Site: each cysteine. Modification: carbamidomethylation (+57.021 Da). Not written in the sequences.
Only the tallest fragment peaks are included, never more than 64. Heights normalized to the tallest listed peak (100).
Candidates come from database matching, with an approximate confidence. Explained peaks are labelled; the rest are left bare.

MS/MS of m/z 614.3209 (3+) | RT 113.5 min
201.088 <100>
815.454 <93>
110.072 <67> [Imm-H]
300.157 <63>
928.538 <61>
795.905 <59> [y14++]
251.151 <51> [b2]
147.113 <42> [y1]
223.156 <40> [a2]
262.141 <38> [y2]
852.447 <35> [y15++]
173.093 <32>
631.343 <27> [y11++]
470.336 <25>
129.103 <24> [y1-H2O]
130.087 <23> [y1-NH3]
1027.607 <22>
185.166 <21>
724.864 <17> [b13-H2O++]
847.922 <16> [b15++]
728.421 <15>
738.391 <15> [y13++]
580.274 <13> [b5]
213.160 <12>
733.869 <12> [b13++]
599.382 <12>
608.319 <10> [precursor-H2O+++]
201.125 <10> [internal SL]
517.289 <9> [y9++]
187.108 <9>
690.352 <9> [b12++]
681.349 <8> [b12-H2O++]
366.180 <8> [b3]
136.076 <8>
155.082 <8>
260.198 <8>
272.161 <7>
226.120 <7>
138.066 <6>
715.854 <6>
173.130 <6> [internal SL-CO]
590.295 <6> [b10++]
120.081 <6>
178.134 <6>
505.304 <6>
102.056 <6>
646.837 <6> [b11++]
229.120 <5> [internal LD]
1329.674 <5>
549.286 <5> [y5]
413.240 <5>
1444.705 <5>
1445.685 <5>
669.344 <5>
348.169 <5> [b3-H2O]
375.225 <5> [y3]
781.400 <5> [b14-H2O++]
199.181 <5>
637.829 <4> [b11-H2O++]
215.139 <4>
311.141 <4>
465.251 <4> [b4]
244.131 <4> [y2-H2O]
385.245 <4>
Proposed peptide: HLDVDLDRQSLSSIDK, 99%
Modifications: none | Formula: C77H129N23O29 | Calculated mass: 1839.9327 Da | Intensity explained: 50% | Protein's organism: Homo sapiens | Precursor neutral mass: 1839.941 Da | Residues the ladder does not order: L6-D7, R8-S10

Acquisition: Organism of origin: Homo sapiens. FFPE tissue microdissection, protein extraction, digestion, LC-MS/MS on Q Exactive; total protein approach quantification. Sample details: material: colorectal tissue, microdissected cells (FFPE); clinical group: adenoma. Protease for the digest: trypsin. Frag. method: HCD.